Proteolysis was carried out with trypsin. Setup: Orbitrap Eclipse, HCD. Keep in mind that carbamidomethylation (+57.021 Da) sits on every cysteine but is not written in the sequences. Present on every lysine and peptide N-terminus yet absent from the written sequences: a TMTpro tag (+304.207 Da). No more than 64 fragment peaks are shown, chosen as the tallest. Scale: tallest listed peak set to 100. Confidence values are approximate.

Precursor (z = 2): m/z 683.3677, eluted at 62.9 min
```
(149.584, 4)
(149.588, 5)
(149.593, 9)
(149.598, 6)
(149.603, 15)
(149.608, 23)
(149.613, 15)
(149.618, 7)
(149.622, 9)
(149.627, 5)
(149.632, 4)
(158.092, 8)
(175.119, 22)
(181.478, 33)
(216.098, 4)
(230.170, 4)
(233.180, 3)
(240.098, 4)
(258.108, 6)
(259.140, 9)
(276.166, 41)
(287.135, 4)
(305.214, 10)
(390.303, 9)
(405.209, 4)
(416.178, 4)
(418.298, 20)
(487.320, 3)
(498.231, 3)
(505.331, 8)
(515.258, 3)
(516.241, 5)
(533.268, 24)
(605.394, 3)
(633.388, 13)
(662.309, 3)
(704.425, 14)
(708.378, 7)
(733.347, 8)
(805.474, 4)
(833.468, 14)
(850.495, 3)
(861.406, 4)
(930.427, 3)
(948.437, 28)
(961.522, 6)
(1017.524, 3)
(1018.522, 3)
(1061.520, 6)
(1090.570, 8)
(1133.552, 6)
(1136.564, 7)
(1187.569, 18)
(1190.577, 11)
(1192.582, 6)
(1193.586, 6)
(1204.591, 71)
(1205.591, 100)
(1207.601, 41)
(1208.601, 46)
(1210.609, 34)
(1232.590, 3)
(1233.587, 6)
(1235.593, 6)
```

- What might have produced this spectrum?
  LSQAEQETR
Match confidence: confident, 99%

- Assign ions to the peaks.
  158.092	y1-NH3
175.119	y1
259.140	y2-NH3
276.166	y2
287.135	SQA internal
305.214	tag ion
390.303	a1
405.209	y3
416.178	SQAE internal
418.298	b1
487.320	b2-H2O
505.331	b2
515.258	y4-H2O
516.241	y4-NH3
533.268	y4
605.394	a3
633.388	b3
662.309	y5
704.425	b4
733.347	y6
805.474	a5
833.468	b5
861.406	y7
930.427	y8-H2O
948.437	y8
961.522	b6
1090.570	b7

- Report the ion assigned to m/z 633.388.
  The peak at m/z 633.388 is b3: the first 3 residues (LSQ), charge 1+.

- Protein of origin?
  Protein HEXIM2 (Hexim2, Q3TVI4, Mus musculus), residues 223 to 231.

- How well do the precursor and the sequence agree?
  The theoretical value, m/z 683.3683, yields a relative error of -0.9 ppm.

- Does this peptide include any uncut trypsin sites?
  No site was missed.